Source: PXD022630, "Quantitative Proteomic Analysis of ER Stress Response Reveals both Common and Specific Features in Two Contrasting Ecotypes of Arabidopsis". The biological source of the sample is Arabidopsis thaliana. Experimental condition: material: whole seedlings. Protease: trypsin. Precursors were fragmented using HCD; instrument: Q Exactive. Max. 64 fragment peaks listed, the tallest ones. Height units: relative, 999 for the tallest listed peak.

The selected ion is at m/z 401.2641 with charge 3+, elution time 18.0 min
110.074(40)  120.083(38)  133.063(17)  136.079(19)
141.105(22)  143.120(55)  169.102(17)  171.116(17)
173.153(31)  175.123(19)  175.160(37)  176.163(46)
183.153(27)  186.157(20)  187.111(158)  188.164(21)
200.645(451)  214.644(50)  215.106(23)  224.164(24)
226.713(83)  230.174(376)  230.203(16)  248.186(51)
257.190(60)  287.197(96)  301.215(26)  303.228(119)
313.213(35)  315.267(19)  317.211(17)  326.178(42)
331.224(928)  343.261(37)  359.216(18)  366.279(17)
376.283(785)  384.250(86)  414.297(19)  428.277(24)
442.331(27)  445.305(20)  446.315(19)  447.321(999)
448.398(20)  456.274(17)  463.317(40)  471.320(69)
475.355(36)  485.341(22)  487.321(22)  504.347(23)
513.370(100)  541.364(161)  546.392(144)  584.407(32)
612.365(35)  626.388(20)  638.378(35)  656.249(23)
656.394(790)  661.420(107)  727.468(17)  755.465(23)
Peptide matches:
* [TMT6plex]-TPIDVAK[TMT6plex] | 99%
Theoretical neutral mass: 1200.7484 Da; Matched intensity: 73%; Bond coverage: 6 of 6; Order taken from the database: none
Fragment matches: int. VA-CO (143.120) | int. VA (171.116) | int. DV-CO (187.111) | int. DV (215.106) | y2^2 (224.164) | whole tag (230.174) | a1 (303.228) | int. PID (326.178) | b1 (331.224) | y1 (376.283) | b2 (428.277) | y2 (447.321) | a3 (513.370) | b3 (541.364) | y3 (546.392) | b4-H2O (638.378) | b4 (656.394) | y4 (661.420) | a5 (727.468) | b5 (755.465)